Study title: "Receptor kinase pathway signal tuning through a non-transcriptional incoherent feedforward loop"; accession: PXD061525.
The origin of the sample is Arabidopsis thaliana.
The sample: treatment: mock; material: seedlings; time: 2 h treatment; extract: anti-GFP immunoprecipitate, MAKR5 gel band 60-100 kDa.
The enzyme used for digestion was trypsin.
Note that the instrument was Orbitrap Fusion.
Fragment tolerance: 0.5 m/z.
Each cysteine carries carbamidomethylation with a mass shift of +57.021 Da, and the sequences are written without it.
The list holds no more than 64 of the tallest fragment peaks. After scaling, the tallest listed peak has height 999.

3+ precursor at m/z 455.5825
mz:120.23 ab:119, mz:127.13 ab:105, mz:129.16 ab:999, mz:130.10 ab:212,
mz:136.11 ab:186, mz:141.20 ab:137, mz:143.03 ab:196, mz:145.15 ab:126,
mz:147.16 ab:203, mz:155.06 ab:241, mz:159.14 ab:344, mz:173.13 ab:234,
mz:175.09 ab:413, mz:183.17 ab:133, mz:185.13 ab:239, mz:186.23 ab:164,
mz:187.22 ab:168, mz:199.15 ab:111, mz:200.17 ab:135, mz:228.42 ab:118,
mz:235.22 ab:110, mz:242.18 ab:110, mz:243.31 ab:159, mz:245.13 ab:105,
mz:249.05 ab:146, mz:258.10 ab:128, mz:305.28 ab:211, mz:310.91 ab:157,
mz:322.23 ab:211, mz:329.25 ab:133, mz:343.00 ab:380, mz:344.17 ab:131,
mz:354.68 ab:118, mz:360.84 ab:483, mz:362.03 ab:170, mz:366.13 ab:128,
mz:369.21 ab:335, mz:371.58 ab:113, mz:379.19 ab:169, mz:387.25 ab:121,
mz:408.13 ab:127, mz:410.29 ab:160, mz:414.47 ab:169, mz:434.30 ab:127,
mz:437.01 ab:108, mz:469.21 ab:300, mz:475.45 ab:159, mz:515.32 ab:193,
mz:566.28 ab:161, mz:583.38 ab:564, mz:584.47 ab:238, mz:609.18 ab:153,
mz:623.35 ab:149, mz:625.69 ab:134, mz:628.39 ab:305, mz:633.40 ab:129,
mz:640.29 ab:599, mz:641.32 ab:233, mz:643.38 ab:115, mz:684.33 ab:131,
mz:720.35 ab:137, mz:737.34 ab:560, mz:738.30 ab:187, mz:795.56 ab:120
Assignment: IKTAVDPGNFFR - firm, 99%
Mass error: +0.6 ppm; Bonds covered: 7 of 11; Observed mass: 1363.726 Da
Ions assigned: y1 = 175.09; y3²⁺ = 235.22; b2 = 242.18; y2 = 322.23; y6²⁺ = 369.21; y3 = 469.21; y4-NH3 = 566.28; y4 = 583.38; y4 M+1 = 584.47; b6 = 628.39; y5 = 640.29; y5 M+1 = 641.32; y6 = 737.34; y6 M+1 = 738.30